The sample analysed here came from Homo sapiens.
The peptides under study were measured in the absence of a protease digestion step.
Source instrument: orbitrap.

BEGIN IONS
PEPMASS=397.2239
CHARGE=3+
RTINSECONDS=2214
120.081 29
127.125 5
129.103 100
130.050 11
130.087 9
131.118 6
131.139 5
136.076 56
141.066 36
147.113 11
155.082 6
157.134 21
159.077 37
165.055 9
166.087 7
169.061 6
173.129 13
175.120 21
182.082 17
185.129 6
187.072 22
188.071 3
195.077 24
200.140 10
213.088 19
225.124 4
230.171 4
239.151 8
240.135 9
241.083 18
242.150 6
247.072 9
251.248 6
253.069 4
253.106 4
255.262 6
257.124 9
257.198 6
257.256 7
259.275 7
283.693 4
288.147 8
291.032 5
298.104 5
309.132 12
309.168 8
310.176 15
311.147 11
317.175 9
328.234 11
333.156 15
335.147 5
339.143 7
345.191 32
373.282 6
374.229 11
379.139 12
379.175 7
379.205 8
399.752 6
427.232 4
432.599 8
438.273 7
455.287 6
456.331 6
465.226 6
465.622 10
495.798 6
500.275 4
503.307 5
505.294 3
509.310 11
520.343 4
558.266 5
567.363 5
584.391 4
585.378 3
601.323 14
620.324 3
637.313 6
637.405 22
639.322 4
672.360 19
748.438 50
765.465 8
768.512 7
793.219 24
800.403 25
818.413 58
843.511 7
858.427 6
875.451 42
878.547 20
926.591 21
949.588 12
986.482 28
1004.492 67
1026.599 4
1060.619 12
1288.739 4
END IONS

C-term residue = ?
Y (tyrosine).

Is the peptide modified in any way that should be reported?
Yes. On the peptide: cyclisation to pyroglutamate on the N-terminus.

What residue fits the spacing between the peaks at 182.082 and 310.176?
With a residue mass of 128.095, lysine (K) matches the gap of 128.094.

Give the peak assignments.
- 136.08: immonium Y
- 182.08: y1+
- 213.09: a2+
- 241.08: b2+
- 310.18: y2+
- 328.23: int KAK
- 438.27: y3+
- 456.33: int KAKK
- 509.31: y4+
- 637.41: y5+
- 748.44: y6-NH3+
- 765.47: y6+
- 878.55: y7+
- 949.59: y8+
- 1060.62: y9-H2O+

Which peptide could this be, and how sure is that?
1. [Gln->pyro-Glu]-QEALQKAKKY, very high, 99%